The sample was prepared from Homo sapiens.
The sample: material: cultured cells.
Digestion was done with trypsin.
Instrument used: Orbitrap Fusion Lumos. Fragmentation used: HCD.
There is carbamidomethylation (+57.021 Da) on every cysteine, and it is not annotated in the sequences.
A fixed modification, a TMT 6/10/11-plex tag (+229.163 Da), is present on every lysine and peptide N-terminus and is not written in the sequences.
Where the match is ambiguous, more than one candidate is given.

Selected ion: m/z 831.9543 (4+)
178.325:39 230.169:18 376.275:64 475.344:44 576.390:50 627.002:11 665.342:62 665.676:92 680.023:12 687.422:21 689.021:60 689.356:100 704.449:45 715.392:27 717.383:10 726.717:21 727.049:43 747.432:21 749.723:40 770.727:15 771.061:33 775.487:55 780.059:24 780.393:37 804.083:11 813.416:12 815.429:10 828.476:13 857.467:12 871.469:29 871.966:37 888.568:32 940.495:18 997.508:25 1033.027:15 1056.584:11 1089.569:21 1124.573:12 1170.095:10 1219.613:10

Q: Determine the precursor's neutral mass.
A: 3323.788 Da, where the mass equals 4 times (m/z − 1.00728).

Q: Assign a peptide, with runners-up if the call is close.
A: GATQQILDEAERSLHDALCVLAQTVK (prob. 99%)

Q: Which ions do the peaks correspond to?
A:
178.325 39 unassigned
230.169 18 intact tag
376.275 64 y1
475.344 44 y2
576.390 50 y3
627.002 11 b15^3+
665.342 62 b16^3+
665.676 92 b16^3+ isotope
680.023 12 unassigned
687.422 21 y4-17
689.021 60 b17^3+
689.356 100 b17^3+ isotope
704.449 45 y4
715.392 27 b5
717.383 10 y23^4+
726.717 21 b18^3+
727.049 43 b18^3+ isotope
747.432 21 unassigned
749.723 40 unassigned
770.727 15 unassigned
771.061 33 unassigned
775.487 55 y5
780.059 24 b19^3+
780.393 37 b19^3+ isotope
804.083 11 unassigned
813.416 12 unassigned
815.429 10 unassigned
828.476 13 b6
857.467 12 unassigned
871.469 29 b14^2+
871.966 37 b14^2+ isotope
888.568 32 y6
940.495 18 unassigned
997.508 25 b16^2+
1033.027 15 b17^2+
1056.584 11 b8
1089.569 21 b18^2+
1124.573 12 unassigned
1170.095 10 unassigned
1219.613 10 unassigned